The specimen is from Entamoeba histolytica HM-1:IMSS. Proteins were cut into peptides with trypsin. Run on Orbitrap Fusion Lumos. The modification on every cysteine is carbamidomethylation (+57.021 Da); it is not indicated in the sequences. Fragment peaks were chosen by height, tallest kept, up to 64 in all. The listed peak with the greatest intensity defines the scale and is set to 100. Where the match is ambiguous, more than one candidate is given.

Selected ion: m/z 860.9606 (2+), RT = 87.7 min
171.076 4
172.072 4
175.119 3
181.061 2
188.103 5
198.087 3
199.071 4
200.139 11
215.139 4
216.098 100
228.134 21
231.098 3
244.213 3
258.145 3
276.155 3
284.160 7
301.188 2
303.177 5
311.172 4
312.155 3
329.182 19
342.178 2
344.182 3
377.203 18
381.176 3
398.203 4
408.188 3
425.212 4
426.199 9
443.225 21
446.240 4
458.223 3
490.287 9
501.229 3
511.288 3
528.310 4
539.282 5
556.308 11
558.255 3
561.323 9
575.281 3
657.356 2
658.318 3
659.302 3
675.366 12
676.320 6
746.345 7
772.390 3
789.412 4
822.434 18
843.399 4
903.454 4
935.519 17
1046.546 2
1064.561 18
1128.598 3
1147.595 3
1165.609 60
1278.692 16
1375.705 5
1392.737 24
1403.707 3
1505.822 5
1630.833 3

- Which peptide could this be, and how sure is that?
  TNINITELFNAITEK
Confidence: high

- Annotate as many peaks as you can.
  a2: 188.103
b2-H2O: 198.087
b2-NH3: 199.071
internal-NI-CO: 200.139
internal-IT: 215.139
b2: 216.098
internal-NI: 228.134
internal-TE: 231.098
y2-H2O: 258.145
y2: 276.155
a3: 301.188
b3-H2O: 311.172
b3-NH3: 312.155
b3: 329.182
internal-NIN: 342.178
internal-ITE: 344.182
y3: 377.203
b4-H2O: 425.212
b4-NH3: 426.199
b4: 443.225
internal-LFNA: 446.240
internal-NITE: 458.223
y4: 490.287
a5: 528.310
b5-NH3: 539.282
b5: 556.308
y5: 561.323
b6: 657.356
y6: 675.366
y7: 822.434
y8: 935.519
b9: 1046.546
y9: 1064.561
y10-H2O: 1147.595
y10: 1165.609
y11: 1278.692
y12-NH3: 1375.705
y12: 1392.737
y13: 1505.822

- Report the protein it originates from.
  Rab family GTPase (EHI_157890, C4M2C0), residues 151 to 165; number of other genes with the same peptide: 1.

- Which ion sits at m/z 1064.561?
  You are looking at y9 at m/z 1064.561, which corresponds to the last 9 residues (ELFNAITEK), charge 1+.